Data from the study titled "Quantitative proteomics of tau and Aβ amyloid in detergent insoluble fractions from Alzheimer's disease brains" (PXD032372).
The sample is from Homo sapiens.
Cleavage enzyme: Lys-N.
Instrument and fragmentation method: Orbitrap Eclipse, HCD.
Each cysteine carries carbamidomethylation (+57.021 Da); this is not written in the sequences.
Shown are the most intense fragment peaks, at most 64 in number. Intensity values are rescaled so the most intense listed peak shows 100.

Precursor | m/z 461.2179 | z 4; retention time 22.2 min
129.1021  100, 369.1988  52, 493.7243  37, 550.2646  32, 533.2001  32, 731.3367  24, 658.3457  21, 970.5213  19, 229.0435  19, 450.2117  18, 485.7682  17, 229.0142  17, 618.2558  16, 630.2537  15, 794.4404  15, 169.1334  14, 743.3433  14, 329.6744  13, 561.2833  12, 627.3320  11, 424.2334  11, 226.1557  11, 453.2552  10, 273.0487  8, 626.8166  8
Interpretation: KCDEPILSN(+0.98)RSGDHRG
How sure: 0.80
Measured neutral mass: 1840.842 Da
Fragment annotation:
ion	m/z
y3	369.1988
y9++	493.7243
y10++	550.2646
b4	533.2001
y8++	450.2117
b5	630.2537
b6	743.3433